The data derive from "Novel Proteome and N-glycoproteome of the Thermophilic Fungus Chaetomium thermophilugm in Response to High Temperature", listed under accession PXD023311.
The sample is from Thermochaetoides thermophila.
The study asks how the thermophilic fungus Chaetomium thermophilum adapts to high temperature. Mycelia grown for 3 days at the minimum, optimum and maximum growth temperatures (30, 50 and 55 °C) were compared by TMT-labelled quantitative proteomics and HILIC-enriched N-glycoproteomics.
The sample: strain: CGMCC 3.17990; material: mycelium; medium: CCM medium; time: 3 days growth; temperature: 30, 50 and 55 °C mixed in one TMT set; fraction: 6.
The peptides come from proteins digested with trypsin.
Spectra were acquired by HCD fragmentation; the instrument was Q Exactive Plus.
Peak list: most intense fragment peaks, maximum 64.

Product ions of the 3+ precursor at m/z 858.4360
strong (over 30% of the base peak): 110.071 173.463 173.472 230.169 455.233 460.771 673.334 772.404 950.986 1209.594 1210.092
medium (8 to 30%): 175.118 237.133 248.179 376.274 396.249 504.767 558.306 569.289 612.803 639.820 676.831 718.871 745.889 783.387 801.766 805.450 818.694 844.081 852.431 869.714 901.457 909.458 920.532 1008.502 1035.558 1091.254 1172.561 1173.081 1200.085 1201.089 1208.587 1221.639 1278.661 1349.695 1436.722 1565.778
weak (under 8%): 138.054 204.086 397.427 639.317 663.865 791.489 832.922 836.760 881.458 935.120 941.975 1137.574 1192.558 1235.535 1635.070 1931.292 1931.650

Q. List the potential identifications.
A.
#1 [TMT6plex]-GGVDDVHVESAGWDEASTK[TMT6plex]R | 99%

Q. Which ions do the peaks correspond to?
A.
110.07,imm H
175.12,y(1)
230.17,whole tag
237.13,int(VH)
396.25,y(5)(2+)
455.23,b(7)(2+)
460.77,y(6)(2+)
504.77,b(8)(2+)
558.31,b(4)
569.29,b(9)(2+)
612.80,b(10)(2+)
639.32,b(11)-H2O(2+)
639.82,b(11)-H2O(2+) isotope
673.33,b(5)
676.83,b(12)(2+)
718.87,y(11)(2+)
772.40,b(6)
783.39,y(12)(2+)
791.49,y(5)
832.92,y(13)(2+)
852.43,parent-H2O(3+)
881.46,a(7)
901.46,y(14)(2+)
909.46,b(7)
920.53,y(6)
941.98,y(15)-H2O(2+)
950.99,y(15)(2+)
1008.50,y(16)(2+)
1035.56,y(7)
1137.57,b(9)
1200.09,b(19)(2+)
1221.64,y(8)
1278.66,y(9)
1349.70,y(10)
1436.72,y(11)
1565.78,y(12)

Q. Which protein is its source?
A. Putative nicotinamide mononucleotide transmembrane transporter protein (CTHT_0050380, G0SD11, Chaetomium thermophilum), residues 29 to 48.